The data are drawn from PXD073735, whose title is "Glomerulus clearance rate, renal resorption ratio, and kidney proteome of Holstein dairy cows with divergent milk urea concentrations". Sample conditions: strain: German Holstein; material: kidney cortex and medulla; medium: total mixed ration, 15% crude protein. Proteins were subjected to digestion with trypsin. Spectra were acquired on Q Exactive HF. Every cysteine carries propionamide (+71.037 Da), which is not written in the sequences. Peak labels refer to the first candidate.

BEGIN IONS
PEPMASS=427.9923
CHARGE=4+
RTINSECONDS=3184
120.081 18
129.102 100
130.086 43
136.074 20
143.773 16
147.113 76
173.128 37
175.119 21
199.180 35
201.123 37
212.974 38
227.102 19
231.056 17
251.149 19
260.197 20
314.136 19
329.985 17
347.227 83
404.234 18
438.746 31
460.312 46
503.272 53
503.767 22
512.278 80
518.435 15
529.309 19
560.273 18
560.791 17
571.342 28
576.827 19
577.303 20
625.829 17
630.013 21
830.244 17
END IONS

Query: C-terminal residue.
K = lysine.

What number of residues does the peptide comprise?
15 residues long.

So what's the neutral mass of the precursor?
Subtract 1.00728 from the m/z and multiply the result by 4: 1707.940 Da.

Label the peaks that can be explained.
- 147.113: y1
- 260.197: y2
- 347.227: y3
- 460.312: y4
- 404.234: b7++
- 512.278: b9++
- 129.102: y1-H2O
- 130.086: y1-NH3
- 571.342: y5-H2O
- 438.746: b8-H2O++
- 503.272: b9-H2O++
- 503.767: b9-NH3++
- 173.128: internal SI-CO
- 201.123: internal SI
- 227.102: internal EP
- 251.149: internal IH
- 314.136: internal SEP

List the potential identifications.
1. KVESIIHSEPELSLK	secure

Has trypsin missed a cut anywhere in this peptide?
1, located after K1.